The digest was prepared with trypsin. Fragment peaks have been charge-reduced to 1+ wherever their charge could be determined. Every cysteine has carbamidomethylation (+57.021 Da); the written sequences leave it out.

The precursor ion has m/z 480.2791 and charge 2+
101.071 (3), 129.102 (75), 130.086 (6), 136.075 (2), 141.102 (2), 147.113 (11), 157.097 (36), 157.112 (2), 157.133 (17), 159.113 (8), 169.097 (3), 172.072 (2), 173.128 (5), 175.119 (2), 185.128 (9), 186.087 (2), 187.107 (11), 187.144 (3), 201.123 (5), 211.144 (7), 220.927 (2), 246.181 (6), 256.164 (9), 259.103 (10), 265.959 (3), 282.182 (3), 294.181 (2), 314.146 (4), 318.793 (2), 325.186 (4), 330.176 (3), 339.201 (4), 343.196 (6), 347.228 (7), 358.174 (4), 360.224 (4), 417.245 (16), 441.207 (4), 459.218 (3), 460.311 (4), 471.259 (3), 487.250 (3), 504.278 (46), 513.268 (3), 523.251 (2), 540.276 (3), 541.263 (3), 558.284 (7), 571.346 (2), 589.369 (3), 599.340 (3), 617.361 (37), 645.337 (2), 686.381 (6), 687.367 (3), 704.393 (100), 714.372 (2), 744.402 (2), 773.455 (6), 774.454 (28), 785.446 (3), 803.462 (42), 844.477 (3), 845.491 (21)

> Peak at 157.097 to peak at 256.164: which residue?
The match is valine (V): gap 99.067, residue mass 99.068.

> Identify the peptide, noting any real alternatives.
GVVSLSGNVK [firm, 99%]

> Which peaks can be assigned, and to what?
| m/z | ion |
|---|---|
| 147.11 | y1 |
| 246.18 | y2 |
| 360.22 | y3 |
| 417.25 | y4 |
| 504.28 | y5 |
| 617.36 | y6 |
| 704.39 | y7 |
| 803.46 | y8 |
| 157.10 | b2 |
| 256.16 | b3 |
| 343.20 | b4 |
| 714.37 | b8 |
| 130.09 | y1-17 |
| 487.25 | y5-17 |
| 686.38 | y7-18 |
| 687.37 | y7-17 |
| 785.45 | y8-18 |
| 325.19 | b4-18 |
| 129.10 | a2 |
| 159.11 | internal VS-28 |
| 169.10 | internal VS-18 |
| 172.07 | internal GN |
| 173.13 | internal SL-28 |
| 187.11 | internal VS |
| 201.12 | internal SL |
| 259.10 | internal SGN |
| 358.17 | internal SGNV |

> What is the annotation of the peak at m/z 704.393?
m/z 704.393, ion y7, the last 7 residues (SLSGNVK), charge 1+.

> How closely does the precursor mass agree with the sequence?
Calculated m/z 480.2796 implies an error of -1.1 ppm.

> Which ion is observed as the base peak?
m/z 704.393 corresponds to y7, i.e. the last 7 residues (SLSGNVK), charge 1+.

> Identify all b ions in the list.
b2, b3, b4 and b8.